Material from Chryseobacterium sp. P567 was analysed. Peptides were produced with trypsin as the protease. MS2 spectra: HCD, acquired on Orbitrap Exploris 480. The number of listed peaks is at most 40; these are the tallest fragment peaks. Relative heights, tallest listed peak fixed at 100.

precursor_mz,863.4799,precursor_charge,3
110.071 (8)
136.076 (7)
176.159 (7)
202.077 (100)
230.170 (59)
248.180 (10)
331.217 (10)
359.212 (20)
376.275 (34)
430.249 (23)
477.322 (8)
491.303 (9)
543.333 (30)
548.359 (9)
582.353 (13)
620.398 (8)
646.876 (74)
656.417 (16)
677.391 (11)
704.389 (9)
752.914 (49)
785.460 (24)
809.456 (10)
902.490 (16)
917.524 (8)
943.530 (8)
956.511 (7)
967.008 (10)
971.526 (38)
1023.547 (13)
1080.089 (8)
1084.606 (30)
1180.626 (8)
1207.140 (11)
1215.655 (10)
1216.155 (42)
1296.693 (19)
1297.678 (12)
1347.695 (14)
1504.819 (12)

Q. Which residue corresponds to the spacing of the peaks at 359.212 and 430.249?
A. With a residue mass of 71.037, alanine (A) matches the gap of 71.037.

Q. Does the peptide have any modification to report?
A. Affirmative: a TMT 6/10/11-plex tag on the N-terminus, deamidation on N10, a TMT 6/10/11-plex tag on K12 and a TMT 6/10/11-plex tag on K17.

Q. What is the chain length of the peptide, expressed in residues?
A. 17 amino acid residues.

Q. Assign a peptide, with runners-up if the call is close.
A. [TMT6plex]-EAILEGEIPN[Deamidated]EK[TMT6plex]EEATK[TMT6plex] (prob. 99%)

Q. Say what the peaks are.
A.
* 376.28 = y1+
* 477.32 = y2+
* 548.36 = y3+
* 582.35 = y6++
* 646.88 = y7++
* 704.39 = y8++
* 1504.82 = y9+
* 752.91 = y9++
* 809.46 = y10++
* 902.49 = y12++
* 967.01 = y13++
* 1023.55 = y14++
* 1080.09 = y15++
* 359.21 = b1+
* 430.25 = b2+
* 543.33 = b3+
* 656.42 = b4+
* 785.46 = b5+
* 971.53 = b7+
* 1084.61 = b8+
* 1296.69 = b10+
* 956.51 = b13++
* 331.22 = a1+
* 943.53 = a7+
* 230.17 = tag ion

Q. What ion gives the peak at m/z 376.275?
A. What appears at m/z 376.275 is y1+, namely the last residue (K), charge 1+.

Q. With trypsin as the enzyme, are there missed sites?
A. Cleavage was missed after K12, for a total of 1.